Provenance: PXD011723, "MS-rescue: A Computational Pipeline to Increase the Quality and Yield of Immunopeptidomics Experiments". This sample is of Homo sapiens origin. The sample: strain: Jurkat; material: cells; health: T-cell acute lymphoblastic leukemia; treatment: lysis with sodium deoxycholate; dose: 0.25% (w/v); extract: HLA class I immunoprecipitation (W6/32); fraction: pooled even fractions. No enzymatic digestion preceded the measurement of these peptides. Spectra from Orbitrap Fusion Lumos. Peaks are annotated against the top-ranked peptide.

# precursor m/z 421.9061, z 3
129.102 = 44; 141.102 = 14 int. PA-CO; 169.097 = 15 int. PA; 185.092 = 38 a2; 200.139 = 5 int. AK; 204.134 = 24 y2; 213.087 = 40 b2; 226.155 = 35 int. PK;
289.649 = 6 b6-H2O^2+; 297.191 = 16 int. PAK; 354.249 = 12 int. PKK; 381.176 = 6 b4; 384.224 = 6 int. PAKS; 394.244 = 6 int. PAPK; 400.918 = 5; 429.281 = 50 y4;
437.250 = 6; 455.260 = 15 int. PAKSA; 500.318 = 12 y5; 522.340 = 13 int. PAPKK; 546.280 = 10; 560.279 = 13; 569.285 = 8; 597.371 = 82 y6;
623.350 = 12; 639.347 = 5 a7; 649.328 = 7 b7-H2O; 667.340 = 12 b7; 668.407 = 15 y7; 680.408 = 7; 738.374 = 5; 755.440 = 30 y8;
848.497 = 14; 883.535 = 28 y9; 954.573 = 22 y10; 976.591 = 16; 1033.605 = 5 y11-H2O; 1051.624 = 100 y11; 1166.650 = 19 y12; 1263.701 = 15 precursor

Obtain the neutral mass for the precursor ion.
The calculation (m/z − 1.00728) × 3 returns 1262.696 Da.

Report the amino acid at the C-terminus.
Glycine (G).

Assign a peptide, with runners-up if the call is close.
PDPAKSAPAPKKG
Confidence: confident, 99%